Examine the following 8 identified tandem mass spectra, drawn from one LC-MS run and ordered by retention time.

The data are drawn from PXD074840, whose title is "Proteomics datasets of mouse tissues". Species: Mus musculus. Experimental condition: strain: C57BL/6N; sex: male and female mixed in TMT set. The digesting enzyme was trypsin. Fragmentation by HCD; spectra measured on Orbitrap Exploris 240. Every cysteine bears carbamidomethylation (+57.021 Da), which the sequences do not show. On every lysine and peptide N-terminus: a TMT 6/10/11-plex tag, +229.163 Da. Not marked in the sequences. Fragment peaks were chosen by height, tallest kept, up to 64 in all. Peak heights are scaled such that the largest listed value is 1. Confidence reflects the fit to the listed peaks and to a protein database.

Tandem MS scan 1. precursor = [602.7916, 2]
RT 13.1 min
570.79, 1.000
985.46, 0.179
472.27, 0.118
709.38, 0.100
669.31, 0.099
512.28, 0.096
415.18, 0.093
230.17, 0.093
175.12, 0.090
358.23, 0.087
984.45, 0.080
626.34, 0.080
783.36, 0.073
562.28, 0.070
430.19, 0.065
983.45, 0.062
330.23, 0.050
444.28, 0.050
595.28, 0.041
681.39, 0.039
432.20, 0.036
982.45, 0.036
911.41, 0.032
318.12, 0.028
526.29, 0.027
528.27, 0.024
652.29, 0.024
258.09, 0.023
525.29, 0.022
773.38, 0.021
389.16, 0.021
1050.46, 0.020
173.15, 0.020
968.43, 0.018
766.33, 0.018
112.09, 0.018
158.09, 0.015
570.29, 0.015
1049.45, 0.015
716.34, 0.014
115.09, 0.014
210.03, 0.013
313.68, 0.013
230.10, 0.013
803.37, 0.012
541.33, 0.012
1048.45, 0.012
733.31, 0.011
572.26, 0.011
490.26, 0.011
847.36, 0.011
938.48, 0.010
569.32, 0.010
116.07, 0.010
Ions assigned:
112.09 Imm-R-NH3
158.09 y1-NH3
175.12 y1
230.17 whole tag
318.12 y2-NH3
330.23 a1
358.23 b1
415.18 y3-NH3
432.20 y3
444.28 a2
472.27 b2
541.33 a3
569.32 b3
570.79 precursor-CH4SO++
572.26 y5-CH4SO
626.34 b4
669.31 y6-CH4SO
709.38 b5-CH4SO
733.31 y6
773.38 b5
783.36 y7-CH4SO
847.36 y7
ID: QNPGM[+15.9949]PCR
How sure: 99%
Molecular formula: C45[13C]4H82N15[15N]O15S2
Matched intensity: 66%
Protein match: N-acyl-aromatic-L-amino acid amidohydrolase (carboxylate-forming) (Acy3, Q91XE4)
Position in protein: 145-152

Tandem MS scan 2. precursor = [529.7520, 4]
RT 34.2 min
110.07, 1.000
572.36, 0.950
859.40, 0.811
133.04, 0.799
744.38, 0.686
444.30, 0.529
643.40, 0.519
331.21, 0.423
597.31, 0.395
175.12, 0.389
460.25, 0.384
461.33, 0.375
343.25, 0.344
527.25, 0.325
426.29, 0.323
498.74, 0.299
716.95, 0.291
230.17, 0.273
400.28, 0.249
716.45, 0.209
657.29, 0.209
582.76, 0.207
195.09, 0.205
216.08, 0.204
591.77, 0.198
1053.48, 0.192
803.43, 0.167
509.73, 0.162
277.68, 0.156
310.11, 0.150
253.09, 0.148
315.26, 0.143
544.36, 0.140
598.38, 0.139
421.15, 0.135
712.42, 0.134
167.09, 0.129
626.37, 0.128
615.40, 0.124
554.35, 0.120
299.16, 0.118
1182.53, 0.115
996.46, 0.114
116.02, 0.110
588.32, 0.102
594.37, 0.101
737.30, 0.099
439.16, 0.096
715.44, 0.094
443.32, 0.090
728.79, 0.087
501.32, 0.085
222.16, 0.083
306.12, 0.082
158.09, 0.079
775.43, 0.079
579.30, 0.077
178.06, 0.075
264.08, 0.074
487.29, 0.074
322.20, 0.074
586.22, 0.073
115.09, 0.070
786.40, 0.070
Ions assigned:
110.07 Imm-H
133.04 Imm-C(cam)
158.09 y1-NH3
167.09 int. GH-CO
175.12 y1
195.09 int. GH
230.17 whole tag
253.09 int. HD
299.16 y5++
310.11 int. GHD
315.26 a1
331.21 y3
343.25 b1
426.29 b2-H2O
439.16 int. EGHD
444.30 b2
460.25 y4
498.74 y8++
527.25 y9++
544.36 a3
554.35 b3-H2O
572.36 b3
579.30 y5-H2O
582.76 y10-H2O++
591.77 y10++
597.31 y5
615.40 a4
626.37 b4-NH3
643.40 b4
657.29 y11++
728.79 y12-NH3++
737.30 y12++
744.38 y6
775.43 a5
786.40 b5-NH3
803.43 b5
859.40 y7
996.46 y8
1053.48 y9
1182.53 y10
ID: ITQACMEGHDFHEGVR
How sure: 99%
Molecular formula: C86[13C]4H139N26[15N]O28S2
Matched intensity: 78%
Protein match: 3-hydroxyisobutyryl-CoA hydrolase, mitochondrial (Hibch, Q8QZS1)
Position in protein: 331-346

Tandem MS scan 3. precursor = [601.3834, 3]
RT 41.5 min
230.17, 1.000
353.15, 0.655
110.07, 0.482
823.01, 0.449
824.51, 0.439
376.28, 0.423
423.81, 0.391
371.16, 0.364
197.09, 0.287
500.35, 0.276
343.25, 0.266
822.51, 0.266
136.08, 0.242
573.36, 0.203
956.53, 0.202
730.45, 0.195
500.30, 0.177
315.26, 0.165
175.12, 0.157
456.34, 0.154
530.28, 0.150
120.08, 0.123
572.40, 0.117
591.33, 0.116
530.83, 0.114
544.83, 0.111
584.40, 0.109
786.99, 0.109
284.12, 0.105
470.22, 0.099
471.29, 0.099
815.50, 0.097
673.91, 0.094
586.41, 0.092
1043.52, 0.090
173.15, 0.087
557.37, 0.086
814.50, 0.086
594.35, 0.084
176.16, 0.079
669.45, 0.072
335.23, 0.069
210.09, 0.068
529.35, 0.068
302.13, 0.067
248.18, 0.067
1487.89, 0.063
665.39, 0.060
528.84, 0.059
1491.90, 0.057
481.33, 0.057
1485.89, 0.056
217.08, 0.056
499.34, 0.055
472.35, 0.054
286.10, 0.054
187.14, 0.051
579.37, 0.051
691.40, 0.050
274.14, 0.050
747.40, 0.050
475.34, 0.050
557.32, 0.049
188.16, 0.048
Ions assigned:
230.17 whole tag
315.26 a1
343.25 b1
376.28 y1
423.81 y3++
456.34 b2
481.33 y4++
584.40 b3
665.39 y7-NH3++
673.91 y7++
730.45 y8++
956.53 b6
ID: LIQQEDIKK
How sure: 99%
Molecular formula: C73[13C]12H147N16[15N]3O22
Matched intensity: 30%
Protein match: L-2-hydroxyglutarate dehydrogenase, mitochondrial (L2hgdh, Q91YP0)
Position in protein: 167-175

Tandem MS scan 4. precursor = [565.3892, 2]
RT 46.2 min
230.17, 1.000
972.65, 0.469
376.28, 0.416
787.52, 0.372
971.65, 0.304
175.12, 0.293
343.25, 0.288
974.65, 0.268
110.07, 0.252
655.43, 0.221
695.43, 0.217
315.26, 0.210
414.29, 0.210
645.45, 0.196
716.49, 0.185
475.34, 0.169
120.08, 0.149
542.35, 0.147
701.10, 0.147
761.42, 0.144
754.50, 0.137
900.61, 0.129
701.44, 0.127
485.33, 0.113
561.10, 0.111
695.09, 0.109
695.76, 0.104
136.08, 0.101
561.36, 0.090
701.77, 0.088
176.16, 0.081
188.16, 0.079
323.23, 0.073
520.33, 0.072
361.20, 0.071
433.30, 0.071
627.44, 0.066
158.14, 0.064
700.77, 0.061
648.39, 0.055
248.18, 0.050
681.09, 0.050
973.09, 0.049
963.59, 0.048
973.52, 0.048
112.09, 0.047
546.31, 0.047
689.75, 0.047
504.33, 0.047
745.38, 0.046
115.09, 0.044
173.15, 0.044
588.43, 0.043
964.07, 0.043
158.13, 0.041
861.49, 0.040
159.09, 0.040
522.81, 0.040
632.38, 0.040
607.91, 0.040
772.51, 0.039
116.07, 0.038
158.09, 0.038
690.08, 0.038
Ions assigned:
230.17 whole tag
315.26 a1
343.25 b1
376.28 y1
414.29 b2
475.34 y2
485.33 b3
542.35 b4
588.43 y3
627.44 y4-H2O
645.45 y4
655.43 b5
716.49 y5
754.50 b6
787.52 y6
ID: IAAGLVK
How sure: 99%
Molecular formula: C47[13C]8H98N10[15N]2O12
Matched intensity: 44%
Protein match: Aldo-keto reductase family 1, member C19 (Akr1c19, G3X9Y6)
Position in protein: 69-75

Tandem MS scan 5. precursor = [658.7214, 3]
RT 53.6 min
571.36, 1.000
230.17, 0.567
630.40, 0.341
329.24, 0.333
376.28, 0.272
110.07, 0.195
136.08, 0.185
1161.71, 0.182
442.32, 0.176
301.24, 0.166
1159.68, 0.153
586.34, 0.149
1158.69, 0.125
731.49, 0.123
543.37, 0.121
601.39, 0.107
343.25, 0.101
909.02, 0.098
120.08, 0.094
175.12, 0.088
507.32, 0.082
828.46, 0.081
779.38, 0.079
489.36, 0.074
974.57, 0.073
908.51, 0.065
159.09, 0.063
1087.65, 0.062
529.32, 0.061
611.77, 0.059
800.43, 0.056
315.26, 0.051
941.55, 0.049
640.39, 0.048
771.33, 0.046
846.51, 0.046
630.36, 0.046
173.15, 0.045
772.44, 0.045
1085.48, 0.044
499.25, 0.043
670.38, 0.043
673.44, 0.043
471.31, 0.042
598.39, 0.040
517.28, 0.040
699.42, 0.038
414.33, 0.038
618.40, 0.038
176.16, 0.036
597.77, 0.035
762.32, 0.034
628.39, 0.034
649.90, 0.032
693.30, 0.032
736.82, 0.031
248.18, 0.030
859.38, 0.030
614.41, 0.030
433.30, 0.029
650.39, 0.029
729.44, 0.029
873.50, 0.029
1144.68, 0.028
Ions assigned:
120.08 Imm-F
136.08 Imm-Y
230.17 whole tag
376.28 y1
517.28 b3
598.39 y6++
729.44 y8++
779.38 b5
ID: ATDFDVLSYKK
How sure: 90%
Molecular formula: C83[13C]12H151N16[15N]3O25
Matched intensity: 20%
Protein match: Phosphatidylinositol-3-phosphatase SAC1 (Sacm1l, Q9EP69)
Position in protein: 92-102

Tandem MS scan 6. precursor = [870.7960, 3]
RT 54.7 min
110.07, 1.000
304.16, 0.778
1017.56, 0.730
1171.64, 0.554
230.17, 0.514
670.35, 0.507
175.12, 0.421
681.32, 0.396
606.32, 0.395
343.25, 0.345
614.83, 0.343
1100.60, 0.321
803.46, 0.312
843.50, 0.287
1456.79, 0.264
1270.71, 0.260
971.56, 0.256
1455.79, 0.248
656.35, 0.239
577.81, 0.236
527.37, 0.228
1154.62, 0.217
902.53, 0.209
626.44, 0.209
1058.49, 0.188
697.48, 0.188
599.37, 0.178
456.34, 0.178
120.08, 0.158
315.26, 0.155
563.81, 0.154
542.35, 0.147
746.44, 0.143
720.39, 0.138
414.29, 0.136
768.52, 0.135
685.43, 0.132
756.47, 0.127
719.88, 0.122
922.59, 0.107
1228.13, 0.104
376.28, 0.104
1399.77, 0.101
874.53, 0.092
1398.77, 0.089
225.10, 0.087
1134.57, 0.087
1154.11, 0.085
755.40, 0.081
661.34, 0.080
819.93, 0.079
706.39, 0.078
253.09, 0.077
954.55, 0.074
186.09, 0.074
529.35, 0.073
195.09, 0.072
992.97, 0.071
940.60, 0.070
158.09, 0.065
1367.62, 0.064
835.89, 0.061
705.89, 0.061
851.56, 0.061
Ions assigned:
120.08 Imm-F
158.09 y1-NH3
175.12 y1
230.17 whole tag
304.16 y2
315.26 a1
343.25 b1
456.34 b2
527.37 b3
626.44 b4
681.32 y11++
697.48 b5
768.52 b6
835.89 y14++
851.56 b7-H2O
922.59 b8-H2O
940.60 b8
992.97 y18++
1134.57 y21++
1154.11 b20++
1154.62 b20++ iso1
ID: LLAVAATAPPDAPNREEVFDER
How sure: 90%
Molecular formula: C112[13C]4H185N30[15N]O37
Matched intensity: 33%
Protein match: Vinculin (Vcl, Q64727)
Position in protein: 608-629

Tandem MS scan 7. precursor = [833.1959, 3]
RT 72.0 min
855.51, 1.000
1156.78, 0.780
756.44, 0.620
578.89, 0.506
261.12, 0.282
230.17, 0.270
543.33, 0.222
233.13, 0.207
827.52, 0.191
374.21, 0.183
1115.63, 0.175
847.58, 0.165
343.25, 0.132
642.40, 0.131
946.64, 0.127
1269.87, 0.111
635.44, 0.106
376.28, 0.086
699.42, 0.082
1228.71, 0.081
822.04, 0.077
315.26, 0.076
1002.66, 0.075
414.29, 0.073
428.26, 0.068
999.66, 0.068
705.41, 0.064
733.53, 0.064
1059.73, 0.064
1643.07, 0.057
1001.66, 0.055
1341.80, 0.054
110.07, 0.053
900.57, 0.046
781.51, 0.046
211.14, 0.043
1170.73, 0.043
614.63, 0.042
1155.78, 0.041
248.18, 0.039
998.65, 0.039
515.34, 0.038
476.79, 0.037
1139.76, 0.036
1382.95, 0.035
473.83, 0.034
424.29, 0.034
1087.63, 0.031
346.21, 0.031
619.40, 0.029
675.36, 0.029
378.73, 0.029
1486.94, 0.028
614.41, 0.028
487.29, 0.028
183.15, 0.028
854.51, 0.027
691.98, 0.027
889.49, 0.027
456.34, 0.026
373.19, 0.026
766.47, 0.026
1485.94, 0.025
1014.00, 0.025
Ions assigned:
183.15 int. LP-CO
211.14 int. LP
230.17 whole tag
233.13 int. PY-CO
261.12 int. PY
315.26 a1
343.25 b1
374.21 int. PYL
376.28 y1
414.29 b2
424.29 y3++
473.83 y4++
487.29 int. PYLL
515.34 a3
543.33 b3
578.89 y6++
614.41 a4
635.44 y7++
642.40 b4
691.98 y8++
699.42 b5
733.53 y2
756.44 b6
781.51 int. PLVNK
822.04 y10++
827.52 precursor-NH3+++
847.58 y3
855.51 b7
946.64 y4
1059.73 y5
1087.63 a9
1115.63 b9
1139.76 y6-NH3
1156.78 y6
1228.71 b10
1269.87 y7
1341.80 b11
1382.95 y8
1643.07 y10
ID: IAEVGGVPYLLPLVNKK
How sure: 99%
Molecular formula: C110[13C]12H204N23[15N]3O28
Matched intensity: 86%

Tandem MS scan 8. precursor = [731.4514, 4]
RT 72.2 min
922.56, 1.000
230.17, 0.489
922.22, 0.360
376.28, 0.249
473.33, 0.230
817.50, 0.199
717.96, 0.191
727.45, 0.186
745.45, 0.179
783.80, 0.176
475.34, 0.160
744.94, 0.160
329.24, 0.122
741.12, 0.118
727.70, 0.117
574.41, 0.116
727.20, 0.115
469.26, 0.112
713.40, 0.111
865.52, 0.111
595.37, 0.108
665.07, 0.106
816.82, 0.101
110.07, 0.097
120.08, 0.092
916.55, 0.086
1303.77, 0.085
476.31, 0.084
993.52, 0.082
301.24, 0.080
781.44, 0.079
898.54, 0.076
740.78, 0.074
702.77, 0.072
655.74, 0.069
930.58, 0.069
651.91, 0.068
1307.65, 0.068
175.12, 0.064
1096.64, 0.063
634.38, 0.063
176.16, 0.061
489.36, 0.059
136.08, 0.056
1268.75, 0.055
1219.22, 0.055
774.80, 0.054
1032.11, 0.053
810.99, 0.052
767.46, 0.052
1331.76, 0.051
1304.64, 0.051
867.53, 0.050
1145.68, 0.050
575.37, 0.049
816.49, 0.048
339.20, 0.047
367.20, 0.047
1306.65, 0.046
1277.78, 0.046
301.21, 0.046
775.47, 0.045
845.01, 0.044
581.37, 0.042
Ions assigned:
120.08 Imm-F
230.17 whole tag
301.24 a1
329.24 b1
376.28 y1
475.34 y2
476.31 b2
574.41 y3
575.37 b3
595.37 b6++
651.91 b7++
665.07 b11+++
702.77 b12+++
717.96 y8++
727.20 precursor-NH3++++
727.45 precursor-NH3++++ iso1
727.70 precursor-NH3++++ iso2
740.78 b13+++
741.12 b13+++ iso1
744.94 b9++
745.45 b9++ iso1
775.47 y9++
783.80 b14+++
810.99 y10++
816.49 y15+++
816.82 b15+++
817.50 y5
865.52 y16+++
867.53 y11++
930.58 y6
ID: VFVQKEIADKFINEVVK
How sure: 99%
Molecular formula: C126[13C]16H232N26[15N]4O34
Matched intensity: 52%
Protein match: 4-trimethylaminobutyraldehyde dehydrogenase (Aldh9a1, Q9JLJ2)
Position in protein: 294-310